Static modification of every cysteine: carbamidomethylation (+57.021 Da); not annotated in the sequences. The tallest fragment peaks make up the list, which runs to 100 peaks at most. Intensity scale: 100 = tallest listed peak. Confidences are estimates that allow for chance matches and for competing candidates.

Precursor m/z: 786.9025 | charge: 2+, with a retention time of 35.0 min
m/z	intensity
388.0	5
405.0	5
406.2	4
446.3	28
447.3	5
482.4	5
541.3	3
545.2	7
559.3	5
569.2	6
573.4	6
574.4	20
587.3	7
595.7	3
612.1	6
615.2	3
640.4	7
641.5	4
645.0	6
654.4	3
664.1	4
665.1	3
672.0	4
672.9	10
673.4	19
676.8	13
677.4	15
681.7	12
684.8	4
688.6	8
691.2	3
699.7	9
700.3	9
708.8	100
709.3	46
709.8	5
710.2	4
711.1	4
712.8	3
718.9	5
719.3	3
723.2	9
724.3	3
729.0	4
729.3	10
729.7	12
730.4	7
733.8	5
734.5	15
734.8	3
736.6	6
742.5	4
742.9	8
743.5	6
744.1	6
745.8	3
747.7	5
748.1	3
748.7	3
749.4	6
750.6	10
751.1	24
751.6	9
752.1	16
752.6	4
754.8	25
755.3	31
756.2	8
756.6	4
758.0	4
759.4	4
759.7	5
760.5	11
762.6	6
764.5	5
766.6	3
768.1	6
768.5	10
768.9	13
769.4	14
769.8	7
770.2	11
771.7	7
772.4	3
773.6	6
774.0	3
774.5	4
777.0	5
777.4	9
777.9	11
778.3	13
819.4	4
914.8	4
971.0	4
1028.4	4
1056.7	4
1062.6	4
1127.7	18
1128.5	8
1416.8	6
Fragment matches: [(446.3, "y4"), (447.3, "y4 iso1"), (545.2, "y5"), (640.4, "b6-H2O"), (673.4, "y6"), (708.8, "y12++"), (768.5, "y7-H2O"), (769.4, "b7-H2O or y7-NH3"), (777.9, "p-H2O++"), (1028.4, "b9"), (1062.6, "y9"), (1127.7, "b10"), (1128.5, "b10 iso1"), (1416.8, "y12")]
Proposed sequence: GVPEQM(ox)EIKVPSDK, high
Mass error: +2.5 ppm
Share of listed intensity explained: 27%
Backbone bonds with an ion: 5 of 13
Order not shown by the fragments: G1-V2, P3-Q5, M6-I8, P11-K14

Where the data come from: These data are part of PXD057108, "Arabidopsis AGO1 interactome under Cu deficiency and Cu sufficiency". Species: Arabidopsis thaliana. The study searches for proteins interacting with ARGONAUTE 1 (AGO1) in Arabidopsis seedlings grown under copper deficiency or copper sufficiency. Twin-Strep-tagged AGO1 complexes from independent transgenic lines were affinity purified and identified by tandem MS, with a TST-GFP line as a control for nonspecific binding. Proteolysis was carried out with trypsin. MS instrument: Orbitrap Fusion | fragmentation: CID. Fragment tolerance: 0.5 m/z.